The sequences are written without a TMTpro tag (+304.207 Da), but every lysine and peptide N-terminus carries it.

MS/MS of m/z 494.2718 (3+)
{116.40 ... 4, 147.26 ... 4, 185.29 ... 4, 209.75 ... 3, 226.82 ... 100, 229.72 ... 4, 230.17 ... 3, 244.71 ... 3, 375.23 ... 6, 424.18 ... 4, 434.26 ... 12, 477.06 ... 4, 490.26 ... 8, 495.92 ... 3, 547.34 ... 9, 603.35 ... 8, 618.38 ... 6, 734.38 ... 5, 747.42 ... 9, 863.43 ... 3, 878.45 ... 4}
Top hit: EIAEMLDVTR
Probability: 0.99
Modifications: only the fixed ones | Explained intensity: 34% | Bond coverage: 7 of 9 | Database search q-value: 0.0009 | Neutral mass: 1479.794 Da
Ions assigned: b1 (434.26); b4 (747.42); b2 (547.34); y5 (603.35); y4 (490.26); b3 (618.38); y3 (375.23); y6 (734.38); b5 (878.45); y7 (863.43)

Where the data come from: Proteins were subjected to digestion with trypsin. Instrument: Orbitrap Fusion Lumos.